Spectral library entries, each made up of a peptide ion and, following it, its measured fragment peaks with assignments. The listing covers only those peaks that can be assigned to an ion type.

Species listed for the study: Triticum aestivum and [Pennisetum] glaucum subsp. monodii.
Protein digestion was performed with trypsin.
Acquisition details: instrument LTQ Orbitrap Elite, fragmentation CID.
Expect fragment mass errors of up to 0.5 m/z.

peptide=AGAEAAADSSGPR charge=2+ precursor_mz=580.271
1. 311.21; 9 b4-18
2. 329.33; 17 y3 or b4
3. 372.30; 6 a5
4. 400.21; 36 b5
5. 401.24; 6 b5 isotope
6. 453.40; 14 b6-18
7. 471.44; 24 b6
8. 503.37; 29 y5
9. 514.40; 9 a7
10. 524.35; 6 b7-18
11. 542.41; 20 b7
12. 618.29; 65 y6
13. 619.36; 18 y6 isotope
14. 657.35; 11 b8
15. 689.45; 100 y7
16. 690.51; 25 y7 isotope
17. 760.49; 59 y8
18. 761.42; 25 y8 isotope
19. 831.43; 14 b10 or y9
20. 960.63; 5 y10
Confidence: firm, 99%

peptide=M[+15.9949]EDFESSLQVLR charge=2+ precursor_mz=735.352
1. 277.10; 36 b2
2. 515.39; 42 y4
3. 539.31; 30 b4
4. 628.44; 98 y5
5. 668.23; 27 b5
6. 802.51; 100 y7
7. 803.66; 31 y7 isotope
8. 931.63; 43 y8
9. 955.47; 35 b8
10. 1193.73; 50 y10
11. 1194.90; 24 y10 isotope
Confidence: firm, 99%

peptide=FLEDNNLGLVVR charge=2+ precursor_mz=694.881
1. 233.23; 15 a2
2. 261.03; 9 b2
3. 373.23; 44 y3
4. 374.21; 6 y3 isotope
5. 486.29; 13 y4
6. 505.23; 9 b4
7. 543.39; 100 y5
8. 656.51; 28 y6
9. 657.58; 15 y6 isotope
10. 733.37; 6 b6
11. 770.52; 17 y7
12. 771.35; 6 y7 isotope
13. 829.40; 16 b7-17
14. 846.42; 11 b7
15. 884.55; 21 y8
16. 885.52; 10 y8 isotope
17. 999.54; 43 y9
18. 1000.53; 17 y9 isotope
19. 1098.68; 6 b10-17
20. 1111.66; 10 y10-17
21. 1112.71; 6 y10-17 isotope
22. 1128.57; 57 y10
23. 1129.75; 20 y10 isotope
24. 1197.55; 6 b11-17
Confidence: firm, 99%

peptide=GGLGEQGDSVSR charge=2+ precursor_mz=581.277
1. 228.11; 9 b3
2. 262.15; 13 y2
3. 361.19; 8 y3
4. 374.88; 16 y7^2
5. 386.20; 9 a5
6. 448.25; 44 y4
7. 449.37; 10 y4 isotope
8. 514.25; 8 a6
9. 524.28; 45 y10^2 or b6-18
10. 542.18; 18 b6
11. 546.24; 16 y5-17
12. 620.37; 100 y6
13. 621.40; 47 y6 isotope
14. 714.38; 11 b8
15. 748.36; 70 y7
16. 749.46; 25 y7 isotope
17. 877.49; 26 y8
18. 900.30; 7 b10
19. 917.43; 7 y9-17
20. 934.40; 36 y9
21. 935.49; 11 y9 isotope
Confidence: firm, 99%

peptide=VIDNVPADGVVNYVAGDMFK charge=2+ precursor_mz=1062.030
1. 442.22; 5 b4
2. 513.44; 4 a5
3. 524.43; 9 b5-17
4. 541.34; 18 b5
5. 542.22; 5 b5 isotope
6. 668.53; 17 y6
7. 767.66; 11 y7
8. 792.11; 20 y15^2
9. 864.64; 7 b9-17
10. 930.33; 10 y8
11. 980.69; 4 b10
12. 1027.67; 10 y9-17
13. 1143.59; 22 y10
14. 1144.62; 18 y10 isotope
15. 1299.70; 12 y12
16. 1300.71; 10 y12 isotope
17. 1414.64; 8 y13
18. 1455.96; 11 b14
19. 1582.75; 100 y15
Confidence: firm, 99%

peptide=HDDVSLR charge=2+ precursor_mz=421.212
1. 175.13; 25 y1
2. 253.01; 68 b2
3. 350.06; 13 b3-18
4. 368.15; 18 b3
5. 375.32; 31 y3
6. 474.33; 43 y4
7. 589.31; 44 y5
8. 704.36; 100 y6
Confidence: firm, 98%